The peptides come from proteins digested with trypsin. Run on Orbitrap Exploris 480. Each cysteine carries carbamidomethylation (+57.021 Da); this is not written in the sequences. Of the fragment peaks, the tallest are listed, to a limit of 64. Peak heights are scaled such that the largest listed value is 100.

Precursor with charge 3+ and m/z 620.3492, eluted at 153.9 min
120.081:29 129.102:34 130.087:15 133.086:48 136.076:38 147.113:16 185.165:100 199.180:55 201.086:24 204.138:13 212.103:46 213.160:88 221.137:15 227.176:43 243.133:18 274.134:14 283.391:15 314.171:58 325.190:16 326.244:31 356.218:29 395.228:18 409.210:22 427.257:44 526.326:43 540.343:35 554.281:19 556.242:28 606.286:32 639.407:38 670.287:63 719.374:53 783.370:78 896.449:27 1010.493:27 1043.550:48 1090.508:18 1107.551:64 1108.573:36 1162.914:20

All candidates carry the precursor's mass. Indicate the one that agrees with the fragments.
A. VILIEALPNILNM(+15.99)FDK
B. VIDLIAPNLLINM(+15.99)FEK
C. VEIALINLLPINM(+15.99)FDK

A

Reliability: 99%
Annotated peaks: {"120.081": "imm. F", "129.102": "y1-18", "130.087": "y1-17", "147.113": "y1", "185.165": "a2", "199.180": "int. IL-28", "201.086": "int. EA", "212.103": "int. PN", "213.160": "b2", "227.176": "int. IL", "243.133": "int. IE", "314.171": "int. IEA", "326.244": "b3", "356.218": "int. LIE", "409.210": "y3", "427.257": "int. LIEA", "554.281": "y9^2+", "556.242": "y4", "606.286": "y5-64", "639.407": "b6", "670.287": "y5", "719.374": "y6-64", "783.370": "y6", "896.449": "y7", "1010.493": "y8", "1043.550": "y9-64", "1107.551": "y9"}